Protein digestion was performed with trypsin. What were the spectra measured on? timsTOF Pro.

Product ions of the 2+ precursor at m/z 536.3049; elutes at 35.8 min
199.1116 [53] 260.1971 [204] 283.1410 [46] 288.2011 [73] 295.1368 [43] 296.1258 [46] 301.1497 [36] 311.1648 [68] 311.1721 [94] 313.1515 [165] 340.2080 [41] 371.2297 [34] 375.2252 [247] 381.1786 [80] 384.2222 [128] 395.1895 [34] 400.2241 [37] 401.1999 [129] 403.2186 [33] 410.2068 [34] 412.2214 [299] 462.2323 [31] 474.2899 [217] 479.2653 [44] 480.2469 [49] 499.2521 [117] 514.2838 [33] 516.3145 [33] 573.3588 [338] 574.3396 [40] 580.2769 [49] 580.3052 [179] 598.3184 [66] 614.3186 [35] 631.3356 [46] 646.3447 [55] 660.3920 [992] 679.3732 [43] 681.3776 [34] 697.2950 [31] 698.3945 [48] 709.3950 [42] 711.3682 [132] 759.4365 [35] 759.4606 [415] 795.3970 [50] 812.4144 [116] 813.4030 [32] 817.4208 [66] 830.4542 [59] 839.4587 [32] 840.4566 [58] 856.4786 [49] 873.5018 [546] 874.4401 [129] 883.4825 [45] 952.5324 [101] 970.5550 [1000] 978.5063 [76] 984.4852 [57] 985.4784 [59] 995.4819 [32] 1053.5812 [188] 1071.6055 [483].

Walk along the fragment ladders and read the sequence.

The 2+ precursor ion, m/z 536.3049, has neutral mass 1070.595 Da.

Reading the y ions from the C-terminus, with water plus a proton (19.018) as the start:
y2 260.1971: +241.1793 = possibly K + L/I
y3 375.2252: +115.0281 = D
y4 474.2899: +99.0647 = V
y5 573.3588: +99.0689 = V
y6 660.3920: +87.0332 = S
y7 759.4606: +99.0686 = V
y8 873.5018: +114.0412 = N
y9 970.5550: +97.0532 = P
Subtract the last y ion from the whole peptide (MH+): 101.05 = T

b series, N-terminal residue first, counted from a proton (1.007):
b2 199.1116: +198.1043 = possibly P + T
b3 313.1515: +114.0399 = N
b4 412.2214: +99.0699 = V
b5 499.2521: +87.0307 = S
b6 598.3184: +99.0663 = V
b8 812.4144: +214.0960 = possibly D + V
Mass difference, last b ion to MH+ minus H2O: 241.18 = possibly K + L/I

Result: TPNVSVVD{241.1793}, incomplete where a mass is shown.

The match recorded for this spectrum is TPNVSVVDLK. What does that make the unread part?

LK weighs 241.179, for the gap of 241.1793.
Total: 1070.597 Da calculated, 1070.595 Da from the precursor.

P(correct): 99%
Peak identities: 199.11 = b2; 260.20 = y2; 283.14 = int(NVS-H2O); 295.14 = b3-H2O; 296.13 = b3-NH3; 301.15 = int(NVS); 311.17 = int(PNV); 313.15 = b3; 371.23 = y7-H2O^2+; 375.23 = y3; 384.22 = a4; 395.19 = b4-NH3; 401.20 = int(SVVD); 412.22 = b4; 474.29 = y4; 499.25 = b5; 573.36 = y5; 580.31 = b6-H2O; 598.32 = b6; 660.39 = y6; 679.37 = b7-H2O; 759.46 = y7; 795.40 = b8-NH3; 812.41 = b8; 856.48 = y8-NH3; 873.50 = y8; 952.53 = y9-H2O; 970.56 = y9; 1071.61 = precursor